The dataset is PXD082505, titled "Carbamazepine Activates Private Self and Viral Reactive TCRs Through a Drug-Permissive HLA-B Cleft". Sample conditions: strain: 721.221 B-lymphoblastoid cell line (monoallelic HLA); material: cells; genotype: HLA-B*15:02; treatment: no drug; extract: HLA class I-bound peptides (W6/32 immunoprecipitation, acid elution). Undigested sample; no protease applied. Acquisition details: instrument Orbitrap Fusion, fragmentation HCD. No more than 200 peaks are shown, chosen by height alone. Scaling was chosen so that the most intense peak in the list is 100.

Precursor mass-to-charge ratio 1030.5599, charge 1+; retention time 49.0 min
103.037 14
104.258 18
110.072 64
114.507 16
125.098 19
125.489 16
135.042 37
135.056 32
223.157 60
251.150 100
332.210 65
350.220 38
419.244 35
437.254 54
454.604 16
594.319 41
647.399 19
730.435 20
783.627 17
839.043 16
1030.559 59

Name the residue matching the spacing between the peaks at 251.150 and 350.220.
Between the peaks lies a gap of 99.070, matching valine (V), for which the residue mass is 99.068.

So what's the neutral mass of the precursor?
1029.553 Da, the result of (m/z minus 1.00728) times 1.

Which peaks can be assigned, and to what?
y5 (594.319), b2 +HL (251.150), b3 +V (350.220), b4 +S (437.254), b6 +PL (647.399), b4-H2O (419.244), b7-H2O (730.435), a2 (223.157), prec (1030.559), Imm-H (110.072)

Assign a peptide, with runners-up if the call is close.
- HLVSPLTTY 98%

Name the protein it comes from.
Lipid scramblase CLPTM1L (CLPTM1L, Q96KA5), residues 125 to 133.

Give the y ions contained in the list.
y5.

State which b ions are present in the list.
b2, b3, b4 and b6.